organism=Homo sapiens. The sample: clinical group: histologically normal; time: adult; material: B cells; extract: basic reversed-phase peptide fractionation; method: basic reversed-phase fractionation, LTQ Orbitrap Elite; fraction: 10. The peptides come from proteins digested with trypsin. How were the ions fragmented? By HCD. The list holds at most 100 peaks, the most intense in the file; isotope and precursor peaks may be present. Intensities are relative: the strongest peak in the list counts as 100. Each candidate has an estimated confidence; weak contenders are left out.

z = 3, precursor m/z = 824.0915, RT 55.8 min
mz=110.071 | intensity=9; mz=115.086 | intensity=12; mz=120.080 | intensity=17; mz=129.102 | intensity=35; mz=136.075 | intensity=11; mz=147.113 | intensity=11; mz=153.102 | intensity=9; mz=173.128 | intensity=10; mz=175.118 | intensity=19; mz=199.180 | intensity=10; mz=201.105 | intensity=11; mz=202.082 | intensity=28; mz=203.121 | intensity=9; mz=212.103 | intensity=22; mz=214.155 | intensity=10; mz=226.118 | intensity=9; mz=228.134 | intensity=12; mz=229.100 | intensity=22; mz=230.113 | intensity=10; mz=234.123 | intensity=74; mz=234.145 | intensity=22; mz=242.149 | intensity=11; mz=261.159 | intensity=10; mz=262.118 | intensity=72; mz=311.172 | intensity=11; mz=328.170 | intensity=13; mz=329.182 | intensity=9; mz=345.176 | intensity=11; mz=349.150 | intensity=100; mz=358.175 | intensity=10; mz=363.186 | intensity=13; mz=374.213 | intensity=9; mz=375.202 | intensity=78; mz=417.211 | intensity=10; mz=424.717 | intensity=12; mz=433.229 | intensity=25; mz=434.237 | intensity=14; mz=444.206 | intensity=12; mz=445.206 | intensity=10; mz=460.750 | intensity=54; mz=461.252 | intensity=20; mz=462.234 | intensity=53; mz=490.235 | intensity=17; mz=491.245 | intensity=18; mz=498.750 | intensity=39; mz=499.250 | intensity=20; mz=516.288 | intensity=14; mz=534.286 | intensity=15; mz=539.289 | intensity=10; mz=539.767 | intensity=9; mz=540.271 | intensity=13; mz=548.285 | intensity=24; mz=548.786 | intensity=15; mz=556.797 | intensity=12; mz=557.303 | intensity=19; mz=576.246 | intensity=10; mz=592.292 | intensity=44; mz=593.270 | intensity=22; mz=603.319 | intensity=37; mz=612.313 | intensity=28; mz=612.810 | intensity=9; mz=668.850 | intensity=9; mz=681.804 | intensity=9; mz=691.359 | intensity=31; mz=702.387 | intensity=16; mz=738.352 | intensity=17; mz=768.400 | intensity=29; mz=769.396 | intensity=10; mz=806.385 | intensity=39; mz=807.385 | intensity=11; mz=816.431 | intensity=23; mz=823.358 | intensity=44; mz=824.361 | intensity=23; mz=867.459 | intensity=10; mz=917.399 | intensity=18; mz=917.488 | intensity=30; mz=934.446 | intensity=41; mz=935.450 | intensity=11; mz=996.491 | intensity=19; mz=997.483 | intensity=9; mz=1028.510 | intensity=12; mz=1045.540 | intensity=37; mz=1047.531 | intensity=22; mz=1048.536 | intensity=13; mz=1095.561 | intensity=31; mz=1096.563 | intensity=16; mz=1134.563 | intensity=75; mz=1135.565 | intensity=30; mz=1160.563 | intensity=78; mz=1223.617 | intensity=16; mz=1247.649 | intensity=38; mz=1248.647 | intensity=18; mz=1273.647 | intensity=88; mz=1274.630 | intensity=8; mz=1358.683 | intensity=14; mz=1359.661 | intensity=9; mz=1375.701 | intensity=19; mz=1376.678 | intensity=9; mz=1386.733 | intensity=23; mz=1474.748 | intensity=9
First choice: KGNKEPNPMVQLSIQDVTQESK, probability 99%
Chemical formula: C104H176N30O37S | Calculated monoisotopic mass: 2469.2533 Da | Backbone bonds with an ion: 16 of 21 | Protein match: Extended synaptotagmin-1 (ESYT1, Q9BSJ8) | Observed mass: 2469.253 Da
Identified fragments:
- 147.113: y1
- 234.145: y2
- 363.186: y3
- 491.245: y4
- 592.292: y5
- 691.359: y6
- 806.385: y7
- 934.446: y8
- 1047.531: y9
- 1134.563: y10
- 1247.649: y11
- 1375.701: y12
- 557.303: b5
- 768.400: b7
- 433.229: b8++
- 996.491: b9
- 498.750: b9++
- 1095.561: b10
- 548.285: b10++
- 1223.617: b11
- 612.313: b11++
- 668.850: b12++
- 129.102: y1-H2O
- 345.176: y3-H2O
- 1358.683: y12-NH3
- 539.289: b5-H2O
- 424.717: b8-NH3++
- 490.235: b9-NH3++
- 539.767: b10-NH3++
- 1045.540: b19-H2O++
- 311.172: QLS-H2O internal
- 328.170: PMV internal
- 329.182: QLS internal
- 444.206: SIQD internal
- 499.250: b9++ M+1
- 548.786: b10++ M+1
- 612.810: b11++ M+1
- 807.385: y7 M+1
- 935.450: y8 M+1
- 1048.536: y9 M+1
- 1096.563: b10 M+1
- 1135.565: y10 M+1
- 1248.647: y11 M+1